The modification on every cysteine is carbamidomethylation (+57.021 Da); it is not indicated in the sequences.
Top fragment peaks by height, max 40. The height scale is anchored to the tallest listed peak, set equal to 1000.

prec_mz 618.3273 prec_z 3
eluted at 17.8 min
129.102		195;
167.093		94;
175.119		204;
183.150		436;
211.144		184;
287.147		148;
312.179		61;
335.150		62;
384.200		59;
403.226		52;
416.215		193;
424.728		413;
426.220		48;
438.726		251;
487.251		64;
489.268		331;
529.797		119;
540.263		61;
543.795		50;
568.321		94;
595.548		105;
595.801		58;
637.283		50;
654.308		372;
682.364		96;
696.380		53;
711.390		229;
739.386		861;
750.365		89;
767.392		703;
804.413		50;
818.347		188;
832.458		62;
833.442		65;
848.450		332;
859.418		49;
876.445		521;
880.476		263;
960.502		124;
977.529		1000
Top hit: (carb)-SRPLANGHPILNNNHR (near certain)
PTMs: carbamylation on the N-terminus
Mass error: +1.9 ppm
Explained intensity: 80%
Backbone bonds with an ion: 13 of 15
Source protein: Ceramide synthase 2 (CERS2, Q96G23)
Residues: 362-377
Measured neutral mass: 1851.960 Da
Order not shown by the fragments: S1-R2, L4-A5
Interpreted peaks: y8 977.529, b7 739.386, y6 767.392, b8 876.445, int PL-CO 183.150, y5 654.308, a8 848.450, y8++ 489.268, y7 880.476, b8++ 438.726, a7 711.390, y1 175.119, int PL 211.144, b2 287.147, y8-NH3 960.502, b6 682.364, b5 568.321, y6-NH3 750.365, b9++ 487.251, y4 540.263, y2 312.179, b3 384.200, b10++ 543.795, y5-NH3 637.283, b8-NH3 859.418, y3 426.220

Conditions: The specimen is from Homo sapiens. Recorded for this sample: clinical group: histologically normal; time: adult; material: natural killer cells; extract: basic reversed-phase peptide fractionation; method: basic reversed-phase fractionation, LTQ Orbitrap Elite; fraction: 09. The digesting enzyme was trypsin. The method of fragmentation was HCD.